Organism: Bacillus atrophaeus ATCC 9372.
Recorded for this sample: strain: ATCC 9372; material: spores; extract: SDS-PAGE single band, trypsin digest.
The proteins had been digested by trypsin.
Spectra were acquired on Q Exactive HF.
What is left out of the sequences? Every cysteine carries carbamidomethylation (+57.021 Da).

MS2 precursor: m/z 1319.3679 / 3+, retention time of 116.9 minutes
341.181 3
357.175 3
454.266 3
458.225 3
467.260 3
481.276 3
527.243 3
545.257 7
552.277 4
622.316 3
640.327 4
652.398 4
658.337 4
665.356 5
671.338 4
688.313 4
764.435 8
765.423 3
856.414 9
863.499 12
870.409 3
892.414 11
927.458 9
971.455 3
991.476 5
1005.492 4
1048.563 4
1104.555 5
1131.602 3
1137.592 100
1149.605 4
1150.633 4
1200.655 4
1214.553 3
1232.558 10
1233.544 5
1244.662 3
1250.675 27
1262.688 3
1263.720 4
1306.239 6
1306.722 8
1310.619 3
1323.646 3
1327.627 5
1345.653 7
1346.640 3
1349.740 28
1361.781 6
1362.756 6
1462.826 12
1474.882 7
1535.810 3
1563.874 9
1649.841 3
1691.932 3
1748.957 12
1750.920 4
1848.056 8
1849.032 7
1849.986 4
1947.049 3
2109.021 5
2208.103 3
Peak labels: {"y5": 671.34, "y7 +GQ": 856.41, "y8 +A": 927.46, "y10 +PI": 1137.59, "y11 +I": 1250.68, "y12 +V": 1349.74, "y13 +I": 1462.83, "y14 +T": 1563.87, "y15 +Q": 1691.93, "y16 +G": 1748.96, "y24(2+)": 1306.24, "y25(2+) +I": 1362.76, "b5": 545.26, "b6 +I": 658.34, "b11": 1232.56, "b12 +I": 1345.65, "b18(2+)": 1005.49, "b20 +VV": 2208.10, "b20(2+)": 1104.56, "b5-H2O": 527.24, "b6-H2O": 640.33, "b8-H2O": 870.41, "b9-H2O": 971.46, "b11-H2O": 1214.55, "b12-H2O": 1327.63, "internal PDK": 341.18, "internal NEI": 357.18, "internal PDKL": 454.27, "internal NEIT": 458.23, "internal PIAGQ": 467.26, "internal PNPDK": 552.28, "internal PDKLVV": 652.40, "internal PNPDKL": 665.36}
Proposed sequence: TTVNEITETNEIPNPDKLVVGQTIVIPIAGQFYDVK
Certainty: probable, 90%
Modified residues: none
Molecular formula: C178H287N43O58
Calculated mass: 3955.0830 Da
Mass error: -0.3 ppm
Explained intensity: 67%
Bonds covered: 15 of 35
Species: Bacillus atrophaeus
Precursor neutral mass: 3955.082 Da